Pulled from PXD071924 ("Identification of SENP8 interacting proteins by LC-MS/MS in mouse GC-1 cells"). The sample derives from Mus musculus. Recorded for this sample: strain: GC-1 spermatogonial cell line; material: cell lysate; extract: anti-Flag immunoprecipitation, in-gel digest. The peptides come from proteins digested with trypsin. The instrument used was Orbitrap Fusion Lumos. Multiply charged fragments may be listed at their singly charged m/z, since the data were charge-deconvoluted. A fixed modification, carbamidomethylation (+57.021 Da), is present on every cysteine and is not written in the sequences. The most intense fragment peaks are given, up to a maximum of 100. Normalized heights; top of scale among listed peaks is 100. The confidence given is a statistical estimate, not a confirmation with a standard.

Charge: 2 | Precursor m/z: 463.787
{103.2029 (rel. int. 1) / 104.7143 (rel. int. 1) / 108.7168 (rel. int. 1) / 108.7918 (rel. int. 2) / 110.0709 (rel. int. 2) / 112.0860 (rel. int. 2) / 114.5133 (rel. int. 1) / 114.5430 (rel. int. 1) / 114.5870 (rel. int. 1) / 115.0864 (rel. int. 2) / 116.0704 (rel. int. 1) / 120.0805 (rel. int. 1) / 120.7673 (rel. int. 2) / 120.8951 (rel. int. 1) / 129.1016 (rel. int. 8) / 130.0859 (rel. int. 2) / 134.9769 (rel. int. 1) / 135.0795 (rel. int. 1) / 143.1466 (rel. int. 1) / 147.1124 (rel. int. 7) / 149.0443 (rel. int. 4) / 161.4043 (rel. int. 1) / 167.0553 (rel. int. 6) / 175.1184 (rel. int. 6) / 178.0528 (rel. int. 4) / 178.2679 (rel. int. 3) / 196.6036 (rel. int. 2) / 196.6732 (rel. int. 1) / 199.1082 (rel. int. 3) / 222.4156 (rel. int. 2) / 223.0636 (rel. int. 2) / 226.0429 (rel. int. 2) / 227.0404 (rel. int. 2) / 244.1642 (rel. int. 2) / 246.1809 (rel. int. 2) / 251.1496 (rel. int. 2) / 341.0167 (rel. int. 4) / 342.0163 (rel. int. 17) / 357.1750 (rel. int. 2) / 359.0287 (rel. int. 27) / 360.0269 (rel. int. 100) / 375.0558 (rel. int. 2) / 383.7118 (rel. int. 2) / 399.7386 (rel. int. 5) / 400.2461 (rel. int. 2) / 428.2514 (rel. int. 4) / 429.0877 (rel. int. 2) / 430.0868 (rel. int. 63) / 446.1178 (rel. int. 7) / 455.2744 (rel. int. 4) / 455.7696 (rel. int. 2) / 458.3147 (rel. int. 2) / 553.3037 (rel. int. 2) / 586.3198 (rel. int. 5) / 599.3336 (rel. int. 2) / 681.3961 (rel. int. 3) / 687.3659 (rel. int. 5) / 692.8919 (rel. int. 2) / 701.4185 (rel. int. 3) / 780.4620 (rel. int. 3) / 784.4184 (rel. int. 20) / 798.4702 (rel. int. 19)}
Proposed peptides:
#1 KPVQEVVK	85%
Mods: none; Chemical formula: C42H75N11O12; Calculated monoisotopic mass: 925.5597 Da; Intensity explained: 14%; Bonds covered: 4 of 7; From protein: Alcohol dehydrogenase 6B (class V) (Adh6b, A0A1D5RMB0); Residues: 256-263; Precursor neutral mass: 925.559 Da; Stretches of unproven order: V3-V6
Assignments: y1 147.1124, y2 246.1809, y6 701.4185, y7 798.4702, y7 2+ 399.7386, b6 681.3961, b7 780.4620, y1-H2O 129.1016, y1-NH3 130.0859, precursor-NH3 2+ 455.2744